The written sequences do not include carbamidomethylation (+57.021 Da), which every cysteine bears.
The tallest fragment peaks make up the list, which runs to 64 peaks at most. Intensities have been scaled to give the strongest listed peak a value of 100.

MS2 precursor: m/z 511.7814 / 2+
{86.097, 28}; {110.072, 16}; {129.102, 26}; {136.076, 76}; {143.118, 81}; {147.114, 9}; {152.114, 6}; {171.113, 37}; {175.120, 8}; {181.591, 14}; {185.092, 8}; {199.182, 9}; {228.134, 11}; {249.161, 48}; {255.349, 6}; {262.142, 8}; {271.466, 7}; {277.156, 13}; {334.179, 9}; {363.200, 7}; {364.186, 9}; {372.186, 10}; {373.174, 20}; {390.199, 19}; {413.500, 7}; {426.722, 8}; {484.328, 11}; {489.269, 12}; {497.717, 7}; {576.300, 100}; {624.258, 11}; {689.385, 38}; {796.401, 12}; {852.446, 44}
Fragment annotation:
y_5 576.300
a_2 143.118
immonium Y 136.076
int YI-CO 249.161
y_7 852.446
y_6 689.385
b_2 171.113
immonium L/I 86.097
y_1-H2O 129.102
y_3-NH3 373.174
y_3 390.199
int YI 277.156
y_4 489.269
int VQ 228.134
y_3-H2O 372.186
int YIS 364.186
b_3 334.179
y_1 147.114
y_7²⁺ 426.722
y_2 262.142
Leading candidate: AVYISVQDK 99%
PTMs: none | Chemical formula: C46H75N11O15 | Intensity explained: 82% | Species: Homo sapiens | Neutral mass: 1021.548 Da

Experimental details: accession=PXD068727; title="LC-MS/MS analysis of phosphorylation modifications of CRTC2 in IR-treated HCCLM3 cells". The sample material stems from Homo sapiens. Recorded for this sample: strain: HCCLM3; material: cells; treatment: ionizing irradiation; extract: CRTC2 pull-down, tryptic digest. The protein sample was treated with trypsin for digestion. Instrument: Orbitrap Eclipse (fragmentation by HCD).